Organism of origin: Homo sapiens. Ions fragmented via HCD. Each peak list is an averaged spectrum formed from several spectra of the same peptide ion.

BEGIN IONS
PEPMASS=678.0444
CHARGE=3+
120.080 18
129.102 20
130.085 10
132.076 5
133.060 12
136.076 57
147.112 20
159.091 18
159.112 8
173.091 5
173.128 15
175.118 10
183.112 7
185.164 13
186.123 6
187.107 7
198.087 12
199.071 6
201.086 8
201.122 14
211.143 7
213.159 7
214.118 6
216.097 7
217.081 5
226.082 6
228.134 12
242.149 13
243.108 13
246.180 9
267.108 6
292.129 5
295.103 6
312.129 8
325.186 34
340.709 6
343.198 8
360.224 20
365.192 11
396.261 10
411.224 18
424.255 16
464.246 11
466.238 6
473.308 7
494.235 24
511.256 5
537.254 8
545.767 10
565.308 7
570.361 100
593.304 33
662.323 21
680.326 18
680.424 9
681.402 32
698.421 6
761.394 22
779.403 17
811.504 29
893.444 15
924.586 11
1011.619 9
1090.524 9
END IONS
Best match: GGIHEVSVNQSLLQPLNVK
Chance of being right: 99%
Other possibilities: none
PTMs: none | Molecular formula: C89H150N26O28 | Theoretical neutral mass: 2031.1113 Da | Protein match: Keratin, type II cytoskeletal 2 epidermal (KRT2, P35908) | Location: 148-166 | Taxon: Homo sapiens | Residues the ladder does not order: G1-I3, S7-V8
Peak labels:
ion	m/z
y1 +K	147.112
y2 +V	246.180
y3 +N	360.224
y4 +L	473.308
y5 +P	570.361
y6 +Q	698.421
y7 +L	811.504
y8 +L	924.586
y9 +S	1011.619
b3 +GGI	228.134
b4 +H	365.192
b5 +E	494.235
b6 +V	593.304
b8 +SV	779.403
b9 +N	893.444
b10(2+) +Q	511.256
y1-H2O	129.102
y1-NH3	130.085
y3-NH3	343.198
b7-H2O	662.323
b8-H2O	761.394
b11-H2O	1090.524
b11-H2O(2+)	545.767
a5	466.238
a6	565.308
int(VS-CO)	159.112
int(SL-CO)	173.128
int(SL-H2O)	183.112
int(VN-CO)	186.123
int(VS)	187.107
int(QS-H2O)	198.087
int(SL)	201.122
int(PL)	211.143
int(VN)	214.118
int(QS)	216.097
int(LQ)	242.149
int(NQ)	243.108
int(HE)	267.108
int(PLN)	325.186
int(PLNV)	424.255